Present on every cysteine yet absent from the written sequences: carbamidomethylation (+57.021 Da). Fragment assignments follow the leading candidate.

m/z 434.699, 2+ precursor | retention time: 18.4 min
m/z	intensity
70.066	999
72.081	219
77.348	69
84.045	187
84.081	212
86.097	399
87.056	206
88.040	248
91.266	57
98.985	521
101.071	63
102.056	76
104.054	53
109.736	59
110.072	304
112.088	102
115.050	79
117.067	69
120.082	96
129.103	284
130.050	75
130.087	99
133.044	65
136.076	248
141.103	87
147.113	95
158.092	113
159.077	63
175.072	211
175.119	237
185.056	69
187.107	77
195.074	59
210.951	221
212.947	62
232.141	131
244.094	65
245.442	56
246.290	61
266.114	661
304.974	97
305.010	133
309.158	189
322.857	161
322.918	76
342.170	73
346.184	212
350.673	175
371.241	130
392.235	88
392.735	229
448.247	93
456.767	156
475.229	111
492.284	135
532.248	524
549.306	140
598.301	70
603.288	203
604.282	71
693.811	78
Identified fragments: y1 +R 175.119; y2 +G 232.141; y3 +N 346.184; y4 +E 475.229; y5 +G 532.248; y6 +A 603.288; y7²⁺ +P 350.673; b3 +(-17.03)-QGP 266.114; y1-NH3 158.092; a1 84.045; imm P 70.066; imm N 87.056; imm Q 101.071; imm E 102.056; imm R-NH3 112.088
Sequences that fit:
* (-17.03)-QGPAGENGR, 0.99
Modified residues: cyclisation to pyroglutamate on the N-terminus; Formula: C34H53N13O14; Monoisotopic mass: 867.3835 Da; Intensity explained: 39%; Backbone bonds with an ion: 7 of 8; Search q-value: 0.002; Order not fixed by the main ion series: Q1-G2

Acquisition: The digest was prepared with trypsin. Peptides were fragmented with HCD and the spectra were recorded on Q Exactive HF-X.